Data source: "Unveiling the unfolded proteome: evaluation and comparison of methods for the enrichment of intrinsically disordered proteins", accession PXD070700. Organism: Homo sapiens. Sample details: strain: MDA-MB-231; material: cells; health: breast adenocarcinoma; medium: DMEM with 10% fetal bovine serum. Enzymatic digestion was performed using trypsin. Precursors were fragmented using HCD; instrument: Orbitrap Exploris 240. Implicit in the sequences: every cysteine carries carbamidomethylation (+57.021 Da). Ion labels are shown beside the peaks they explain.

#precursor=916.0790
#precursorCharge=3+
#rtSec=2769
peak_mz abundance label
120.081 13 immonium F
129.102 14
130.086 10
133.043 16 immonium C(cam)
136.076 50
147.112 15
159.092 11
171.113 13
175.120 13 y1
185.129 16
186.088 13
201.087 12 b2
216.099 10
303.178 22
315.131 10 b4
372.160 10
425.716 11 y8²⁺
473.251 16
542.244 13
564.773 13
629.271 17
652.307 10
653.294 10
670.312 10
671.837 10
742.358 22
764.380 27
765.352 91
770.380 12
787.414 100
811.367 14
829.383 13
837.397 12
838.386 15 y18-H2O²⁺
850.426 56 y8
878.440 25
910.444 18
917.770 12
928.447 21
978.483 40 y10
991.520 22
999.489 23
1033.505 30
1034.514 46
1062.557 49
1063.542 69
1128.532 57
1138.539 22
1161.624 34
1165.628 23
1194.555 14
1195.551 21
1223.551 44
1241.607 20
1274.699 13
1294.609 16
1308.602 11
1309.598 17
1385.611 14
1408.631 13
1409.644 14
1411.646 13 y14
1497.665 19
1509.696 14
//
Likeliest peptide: (ac)-SAGGPCPAAAGGGPGGASCSVGAPGGVSMFR
Confidence: low, 60%
Alternatives: other (low, 40%)
Neutral mass: 2745.215 Da